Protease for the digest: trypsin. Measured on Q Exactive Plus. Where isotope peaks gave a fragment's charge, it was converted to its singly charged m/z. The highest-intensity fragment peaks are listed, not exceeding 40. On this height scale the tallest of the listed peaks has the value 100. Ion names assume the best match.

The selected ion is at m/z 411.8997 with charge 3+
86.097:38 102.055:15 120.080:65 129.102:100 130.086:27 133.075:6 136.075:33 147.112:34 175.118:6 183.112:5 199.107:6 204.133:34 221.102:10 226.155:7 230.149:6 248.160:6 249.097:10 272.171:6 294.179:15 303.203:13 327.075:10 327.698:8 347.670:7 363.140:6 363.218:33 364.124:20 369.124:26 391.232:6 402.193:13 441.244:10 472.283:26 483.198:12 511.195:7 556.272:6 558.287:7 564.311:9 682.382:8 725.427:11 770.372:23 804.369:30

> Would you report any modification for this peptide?
No, none.

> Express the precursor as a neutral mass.
First m/z − 1.00728, then × 3: 1232.677 Da.

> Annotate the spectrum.
147.112 = y1 +K; 204.133 = y2 +G; 303.203 = y3 +V; 564.311 = y5 +NF; 230.149 = b2 +TK; 129.102 = y1-H2O; 130.086 = y1-NH3; 86.097 = imm L/I; 102.055 = imm E; 120.080 = imm F

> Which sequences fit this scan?
1. TKPTLENFVGK [0.99]

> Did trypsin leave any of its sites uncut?
None were missed.